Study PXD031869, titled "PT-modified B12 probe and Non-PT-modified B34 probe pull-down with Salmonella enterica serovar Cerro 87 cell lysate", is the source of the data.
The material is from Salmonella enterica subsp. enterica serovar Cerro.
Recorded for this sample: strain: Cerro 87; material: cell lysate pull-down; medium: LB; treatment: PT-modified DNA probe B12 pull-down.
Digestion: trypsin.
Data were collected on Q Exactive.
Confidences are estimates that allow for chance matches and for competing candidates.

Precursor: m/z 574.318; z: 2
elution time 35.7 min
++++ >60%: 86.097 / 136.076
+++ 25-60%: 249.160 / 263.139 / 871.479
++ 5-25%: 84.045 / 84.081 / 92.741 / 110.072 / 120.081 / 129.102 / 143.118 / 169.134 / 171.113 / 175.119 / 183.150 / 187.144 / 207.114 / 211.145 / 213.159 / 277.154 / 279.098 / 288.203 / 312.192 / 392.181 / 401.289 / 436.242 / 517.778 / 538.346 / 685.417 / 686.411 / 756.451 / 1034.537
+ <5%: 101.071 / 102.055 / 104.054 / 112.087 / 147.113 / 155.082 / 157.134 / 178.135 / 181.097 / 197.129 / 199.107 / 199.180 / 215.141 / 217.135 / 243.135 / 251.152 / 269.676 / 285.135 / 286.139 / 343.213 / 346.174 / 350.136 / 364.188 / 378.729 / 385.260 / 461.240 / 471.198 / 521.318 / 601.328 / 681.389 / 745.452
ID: LYDAFHLIR
Match confidence: 99%
Modified residues: none
Molecular formula: C55H82N14O13
Calculated mass: 1146.6186 Da
Explained intensity: 71%
Bond coverage: 8 of 8
Neutral mass: 1146.621 Da
Residues the ladder does not order: none
Fragment ions: 175.119 (y1), 288.203 (y2), 401.289 (y3), 538.346 (y4), 269.676 (y4(2+)), 685.417 (y5), 343.213 (y5(2+)), 756.451 (y6), 378.729 (y6(2+)), 871.479 (y7), 436.242 (y7(2+)), 1034.537 (y8), 517.778 (y8(2+)), 277.154 (b2), 392.181 (b3), 521.318 (y4-17), 249.160 (a2), 364.188 (a3), 251.152 (internal HL), 279.098 (internal YD), 285.135 (internal FH), 350.136 (internal YDA), 471.198 (internal DAFH), 86.097 (imm L/I), 110.072 (imm H), 112.087 (imm R-17), 120.081 (imm F), 136.076 (imm Y)